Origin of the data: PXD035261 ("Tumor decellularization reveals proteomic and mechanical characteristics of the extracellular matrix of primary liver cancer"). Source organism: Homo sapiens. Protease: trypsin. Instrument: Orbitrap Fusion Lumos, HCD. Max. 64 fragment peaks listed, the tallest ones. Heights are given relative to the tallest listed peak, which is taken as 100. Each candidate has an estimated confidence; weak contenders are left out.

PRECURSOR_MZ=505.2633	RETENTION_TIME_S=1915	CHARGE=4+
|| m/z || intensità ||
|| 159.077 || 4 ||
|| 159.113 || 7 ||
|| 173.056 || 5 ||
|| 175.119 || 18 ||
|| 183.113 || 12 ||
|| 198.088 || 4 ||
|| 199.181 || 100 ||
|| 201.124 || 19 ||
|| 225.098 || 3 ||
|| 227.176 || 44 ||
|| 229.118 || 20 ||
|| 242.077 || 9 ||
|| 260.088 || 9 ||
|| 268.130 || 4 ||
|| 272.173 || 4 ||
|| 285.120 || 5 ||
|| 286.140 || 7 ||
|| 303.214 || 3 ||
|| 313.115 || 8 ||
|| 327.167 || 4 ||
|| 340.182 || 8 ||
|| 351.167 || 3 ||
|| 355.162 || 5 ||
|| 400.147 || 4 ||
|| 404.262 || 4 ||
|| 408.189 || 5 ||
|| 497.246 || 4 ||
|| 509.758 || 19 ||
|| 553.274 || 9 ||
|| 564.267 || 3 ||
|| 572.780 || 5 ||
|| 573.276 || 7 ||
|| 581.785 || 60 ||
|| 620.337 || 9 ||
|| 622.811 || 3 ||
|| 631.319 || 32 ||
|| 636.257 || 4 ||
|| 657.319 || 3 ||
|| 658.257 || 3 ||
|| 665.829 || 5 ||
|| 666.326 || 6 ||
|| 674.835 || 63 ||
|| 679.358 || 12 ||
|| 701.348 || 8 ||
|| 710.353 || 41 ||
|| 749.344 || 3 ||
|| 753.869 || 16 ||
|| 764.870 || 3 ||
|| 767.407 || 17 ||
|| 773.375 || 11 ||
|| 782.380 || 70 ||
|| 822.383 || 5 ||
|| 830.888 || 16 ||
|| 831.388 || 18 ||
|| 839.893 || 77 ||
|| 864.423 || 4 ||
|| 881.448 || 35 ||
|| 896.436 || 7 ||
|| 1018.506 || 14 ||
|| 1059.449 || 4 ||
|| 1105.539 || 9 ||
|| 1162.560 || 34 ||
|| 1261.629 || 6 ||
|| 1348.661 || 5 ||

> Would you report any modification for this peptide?
The answer is no.

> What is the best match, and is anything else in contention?
ILLDGSASVGSHNFDTTKR (confidence 99%)

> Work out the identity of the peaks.
  175.119 y1
  303.214 y2
  404.262 y3
  620.337 y5
  767.407 y6
  881.448 y7
  1018.506 y8
  509.758 y8(2+)
  1105.539 y9
  553.274 y9(2+)
  1162.560 y10
  581.785 y10(2+)
  1261.629 y11
  631.319 y11(2+)
  1348.661 y12
  674.835 y12(2+)
  710.353 y13(2+)
  753.869 y14(2+)
  782.380 y15(2+)
  839.893 y16(2+)
  896.436 y17(2+)
  227.176 b2
  864.423 y7-NH3
  572.780 y10-H2O(2+)
  573.276 y10-NH3(2+)
  622.811 y11-NH3(2+)
  665.829 y12-H2O(2+)
  666.326 y12-NH3(2+)
  701.348 y13-H2O(2+)
  773.375 y15-H2O(2+)
  830.888 y16-H2O(2+)
  831.388 y16-NH3(2+)
  199.181 a2
  159.077 int SA
  173.056 int DG
  201.124 int LD-CO
  225.098 int SH
  229.118 int LD
  242.077 int DGS-H2O
  260.088 int DGS
  286.140 int LDG